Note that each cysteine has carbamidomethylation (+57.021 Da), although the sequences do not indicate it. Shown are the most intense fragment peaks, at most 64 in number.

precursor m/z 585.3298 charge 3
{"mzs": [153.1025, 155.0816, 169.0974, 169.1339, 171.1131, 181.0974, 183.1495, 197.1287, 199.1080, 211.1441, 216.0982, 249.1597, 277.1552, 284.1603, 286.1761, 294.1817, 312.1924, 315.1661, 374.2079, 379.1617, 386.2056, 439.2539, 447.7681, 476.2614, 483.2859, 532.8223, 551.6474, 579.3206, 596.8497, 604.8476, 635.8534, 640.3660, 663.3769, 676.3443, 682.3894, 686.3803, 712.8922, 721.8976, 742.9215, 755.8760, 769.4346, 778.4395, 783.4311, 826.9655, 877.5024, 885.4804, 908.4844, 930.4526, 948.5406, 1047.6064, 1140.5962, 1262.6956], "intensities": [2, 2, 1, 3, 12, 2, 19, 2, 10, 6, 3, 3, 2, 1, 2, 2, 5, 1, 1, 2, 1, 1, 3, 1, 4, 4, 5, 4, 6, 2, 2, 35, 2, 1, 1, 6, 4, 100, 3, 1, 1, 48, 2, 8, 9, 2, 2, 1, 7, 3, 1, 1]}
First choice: TPIYSQVAPRAQRPVA (prob. 0.99)
Elemental formula: C78H128N24O22
Theoretical neutral mass: 1752.9635 Da
Precursor mass error: +2.3 ppm
Explained intensity: 91%
Cleavages seen: 10 of 15
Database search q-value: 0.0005
Taxon: Mus musculus
Stretches of unproven order: P9-R13, V15-A16
Annotation:
ion	m/z
y3	286.1761
y8 2+	447.7681
y9 2+	483.2859
y10 2+	532.8223
y11 2+	596.8497
y12 2+	640.3660
y13 2+	721.8976
y14 2+	778.4395
y15 2+	826.9655
y15 3+	551.6474
b2	199.1080
b3	312.1924
b14 2+	783.4311
y5-NH3 2+	277.1552
y8-NH3	877.5024
y8-NH3 2+	439.2539
y9-NH3	948.5406
y10-NH3	1047.6064
y12-NH3	1262.6956
y13-H2O 2+	712.8922
y14-H2O 2+	769.4346
b2-H2O	181.0974
b3-H2O	294.1817
a2	171.1131
p-H2O 3+	579.3206
int AP	169.0974
int PV-CO	169.1339
int PI-CO	183.1495
int PV	197.1287
int PI	211.1441
int SQ	216.0982
int SQV	315.1661
int PIY	374.2079
int YSQ	379.1617
int SQVA	386.2056

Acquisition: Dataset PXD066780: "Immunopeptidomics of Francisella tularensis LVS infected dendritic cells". These are peptides measured without any protease digest. The instrument was Q Exactive.